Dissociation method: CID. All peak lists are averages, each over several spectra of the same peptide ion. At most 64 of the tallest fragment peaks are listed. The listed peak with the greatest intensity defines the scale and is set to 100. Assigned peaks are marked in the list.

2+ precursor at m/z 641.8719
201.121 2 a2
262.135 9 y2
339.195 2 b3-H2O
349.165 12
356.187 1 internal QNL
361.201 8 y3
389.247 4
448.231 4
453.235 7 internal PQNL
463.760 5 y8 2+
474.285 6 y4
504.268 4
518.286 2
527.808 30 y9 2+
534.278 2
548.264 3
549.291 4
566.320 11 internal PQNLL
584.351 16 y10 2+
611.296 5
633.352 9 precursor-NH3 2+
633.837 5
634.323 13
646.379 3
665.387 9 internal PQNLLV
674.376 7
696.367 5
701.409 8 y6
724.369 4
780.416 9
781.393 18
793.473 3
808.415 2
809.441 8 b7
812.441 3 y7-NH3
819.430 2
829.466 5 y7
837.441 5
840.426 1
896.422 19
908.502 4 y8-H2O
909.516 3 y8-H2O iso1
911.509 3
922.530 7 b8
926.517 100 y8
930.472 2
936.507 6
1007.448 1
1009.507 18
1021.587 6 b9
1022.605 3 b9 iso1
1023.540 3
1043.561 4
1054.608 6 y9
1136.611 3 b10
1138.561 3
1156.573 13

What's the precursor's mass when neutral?
1281.729 Da, which is the difference m/z − 1.00728 multiplied by 2.

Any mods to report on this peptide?
The answer is no.

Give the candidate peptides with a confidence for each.
1) DLKPQNLLVDK	99%

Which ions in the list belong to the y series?
y2, y3, y4, y6, y7, y8, y9 and y10.

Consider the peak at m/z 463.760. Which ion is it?
Ion: y8 2+. m/z: 463.760. Corresponds to the last 8 residues (PQNLLVDK), charge 2+.